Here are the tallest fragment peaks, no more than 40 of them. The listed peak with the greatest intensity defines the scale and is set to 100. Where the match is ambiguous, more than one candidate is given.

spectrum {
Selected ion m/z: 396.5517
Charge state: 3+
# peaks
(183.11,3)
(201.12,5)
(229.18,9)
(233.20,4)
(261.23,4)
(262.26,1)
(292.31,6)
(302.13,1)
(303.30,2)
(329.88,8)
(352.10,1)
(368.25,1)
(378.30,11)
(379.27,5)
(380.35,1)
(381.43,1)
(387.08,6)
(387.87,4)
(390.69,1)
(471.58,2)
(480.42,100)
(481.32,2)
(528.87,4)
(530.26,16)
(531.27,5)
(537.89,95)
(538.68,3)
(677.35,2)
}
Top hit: IDWDLLEKR
Estimated confidence: secure
Modified residues: none
Monoisotopic mass: 1186.6346 Da
Precursor mass error: -1.1 ppm
Backbone bonds with an ion: 3 of 8
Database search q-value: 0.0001
Neutral mass: 1186.633 Da
Residues whose order the peaks leave open: W3-D4, L5-R9
Explained peaks:
| m/z | ion |
|---|---|
| 201.12 | a_2 |
| 229.18 | b_2 |
| 329.88 | y_5^2 |
| 378.30 | y_6-18^2 |
| 480.42 | y_7^2 |
| 528.87 | y_8-18^2 |
| 530.26 | b_4 |
| 531.27 | b_4 M+1 |
| 537.89 | y_8^2 |

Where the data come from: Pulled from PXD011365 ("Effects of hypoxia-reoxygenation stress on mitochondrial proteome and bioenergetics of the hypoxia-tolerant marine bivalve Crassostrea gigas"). Sample from Magallana gigas. Experimental condition: material: gill mitochondria; extract: phosphoprotein-enriched mitochondrial proteins. Peptides were generated by digestion with trypsin. Fragment masses are of low resolution, good to about 0.5 m/z.